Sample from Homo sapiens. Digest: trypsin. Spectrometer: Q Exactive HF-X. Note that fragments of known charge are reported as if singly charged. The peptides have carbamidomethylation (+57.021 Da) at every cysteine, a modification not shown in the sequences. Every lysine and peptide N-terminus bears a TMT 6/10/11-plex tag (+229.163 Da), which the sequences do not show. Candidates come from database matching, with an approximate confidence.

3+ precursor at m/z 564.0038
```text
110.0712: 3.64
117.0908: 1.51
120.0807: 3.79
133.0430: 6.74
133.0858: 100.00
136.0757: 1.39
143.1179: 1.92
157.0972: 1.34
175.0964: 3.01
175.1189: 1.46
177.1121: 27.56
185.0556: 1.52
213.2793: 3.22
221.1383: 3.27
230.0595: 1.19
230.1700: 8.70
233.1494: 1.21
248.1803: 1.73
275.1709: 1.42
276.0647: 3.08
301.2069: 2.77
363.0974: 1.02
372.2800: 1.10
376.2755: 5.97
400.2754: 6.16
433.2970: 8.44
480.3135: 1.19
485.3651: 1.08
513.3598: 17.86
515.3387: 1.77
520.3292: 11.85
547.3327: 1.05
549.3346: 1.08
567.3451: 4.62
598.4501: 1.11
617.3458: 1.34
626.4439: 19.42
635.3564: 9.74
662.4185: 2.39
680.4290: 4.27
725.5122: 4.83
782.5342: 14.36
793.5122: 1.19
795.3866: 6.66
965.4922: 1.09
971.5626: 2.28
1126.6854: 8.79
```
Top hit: AVLLVGLCDSGK (confidence 99%)
Formula: C69[13C]8H134N16[15N]2O21S
Backbone bonds with an ion: 11 of 11
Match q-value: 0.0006
Neutral mass: 1688.990 Da
Residues whose order the peaks leave open: none
Annotated peaks:
133.0430: immonium C(cam)
230.1700: whole tag
301.2069: b1
363.0974: internal-CDS
372.2800: a2
376.2755: y1
400.2754: b2
433.2970: y2
485.3651: a3
513.3598: b3
520.3292: y3
598.4501: a4
617.3458: y4-H2O
626.4439: b4
635.3564: y4
725.5122: b5
782.5342: b6
795.3866: y5
965.4922: y7